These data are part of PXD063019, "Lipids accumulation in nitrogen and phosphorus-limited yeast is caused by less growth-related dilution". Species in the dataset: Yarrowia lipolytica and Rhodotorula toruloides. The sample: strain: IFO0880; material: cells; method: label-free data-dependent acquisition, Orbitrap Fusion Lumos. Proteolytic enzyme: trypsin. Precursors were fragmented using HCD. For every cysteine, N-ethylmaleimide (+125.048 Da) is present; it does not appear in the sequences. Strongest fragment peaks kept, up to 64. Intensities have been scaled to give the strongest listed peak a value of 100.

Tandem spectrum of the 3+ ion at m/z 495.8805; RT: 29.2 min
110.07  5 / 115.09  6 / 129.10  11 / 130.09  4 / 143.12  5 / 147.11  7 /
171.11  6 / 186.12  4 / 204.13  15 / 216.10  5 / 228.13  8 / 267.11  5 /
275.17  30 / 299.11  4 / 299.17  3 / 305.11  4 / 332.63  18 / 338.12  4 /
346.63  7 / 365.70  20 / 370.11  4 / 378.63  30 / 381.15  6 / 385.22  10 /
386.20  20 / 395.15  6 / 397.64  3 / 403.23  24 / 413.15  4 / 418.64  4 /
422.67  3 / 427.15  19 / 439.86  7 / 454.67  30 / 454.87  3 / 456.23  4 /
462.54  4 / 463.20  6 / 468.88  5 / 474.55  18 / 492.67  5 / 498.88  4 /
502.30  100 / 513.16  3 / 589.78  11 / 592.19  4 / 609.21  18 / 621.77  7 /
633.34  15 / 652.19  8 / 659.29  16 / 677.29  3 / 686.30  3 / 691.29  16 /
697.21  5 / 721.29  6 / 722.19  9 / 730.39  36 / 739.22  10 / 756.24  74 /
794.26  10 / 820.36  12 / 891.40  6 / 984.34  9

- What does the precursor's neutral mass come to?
  It is 1484.620 Da, since (m/z − 1.00728) × 3 gives that value.

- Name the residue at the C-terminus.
  K (lysine).

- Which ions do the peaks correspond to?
  147.11 -> y1 +K | 204.13 -> y2 +G | 275.17 -> y3 +A | 403.23 -> y4 +Q | 502.30 -> y5 +V | 633.34 -> y6 +M | 730.39 -> y7 +P | 365.70 -> y7^2+ | 621.77 -> y10^2+ +HCM(ox) | 686.30 -> y11^2+ +E | 381.15 -> b3 +NEH | 609.21 -> b4 +C | 305.11 -> b4^2+ | 756.24 -> b5 +M(ox) | 378.63 -> b5^2+ | 427.15 -> b6^2+ +P | 984.34 -> b7 +M | 492.67 -> b7^2+ | 129.10 -> y1-H2O | 130.09 -> y1-NH3 | 186.12 -> y2-H2O | 385.22 -> y4-H2O | 386.20 -> y4-NH3 | 589.78 -> y10-CH4SO^2+ | 677.29 -> y11-H2O^2+ | 592.19 -> b4-NH3 | 739.22 -> b5-NH3 | 370.11 -> b5-NH3^2+ | 418.64 -> b6-NH3^2+ | 216.10 -> a2 | 474.55 -> precursor-CH4SO^3+ | 228.13 -> int VQ | 267.11 -> int EH | 299.17 -> int VQA | 456.23 -> int PMVQ | 513.16 -> int HCM(ox) | 110.07 -> immonium H

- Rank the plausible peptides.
  NEHCM(ox)PMVQAGK, confident